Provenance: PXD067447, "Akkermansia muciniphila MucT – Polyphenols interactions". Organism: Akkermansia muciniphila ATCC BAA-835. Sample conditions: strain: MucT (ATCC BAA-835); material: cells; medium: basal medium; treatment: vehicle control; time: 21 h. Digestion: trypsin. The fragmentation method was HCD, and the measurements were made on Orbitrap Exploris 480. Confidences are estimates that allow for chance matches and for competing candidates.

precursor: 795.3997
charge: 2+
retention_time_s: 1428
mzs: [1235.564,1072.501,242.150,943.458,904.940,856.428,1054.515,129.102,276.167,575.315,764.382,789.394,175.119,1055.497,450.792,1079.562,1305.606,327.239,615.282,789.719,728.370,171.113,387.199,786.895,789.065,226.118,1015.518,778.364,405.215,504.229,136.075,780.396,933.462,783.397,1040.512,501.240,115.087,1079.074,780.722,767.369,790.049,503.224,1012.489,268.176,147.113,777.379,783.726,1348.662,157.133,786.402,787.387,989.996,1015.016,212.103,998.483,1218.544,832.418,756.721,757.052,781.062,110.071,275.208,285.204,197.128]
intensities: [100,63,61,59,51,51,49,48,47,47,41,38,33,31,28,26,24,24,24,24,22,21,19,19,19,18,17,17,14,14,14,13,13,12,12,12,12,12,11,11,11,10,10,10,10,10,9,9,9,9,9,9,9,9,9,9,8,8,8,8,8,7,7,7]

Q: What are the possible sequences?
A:
1. IGAIYESQLNNPDR (prob. 99%)

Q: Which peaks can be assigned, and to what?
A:
136.075: imm. Y
171.113: b(2)
175.119: y(1)
242.150: b(3)
387.199: y(3)
405.215: int GAIY
501.240: y(4)
615.282: y(5)
728.370: y(6)
856.428: y(7)
943.458: y(8)
1072.501: y(9)
1218.544: y(10)-17
1235.564: y(10)

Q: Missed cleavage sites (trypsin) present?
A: None.

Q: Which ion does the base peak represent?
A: m/z 1235.564 is identified as y(10), representing the last 10 residues (YESQLNNPDR), charge 1+.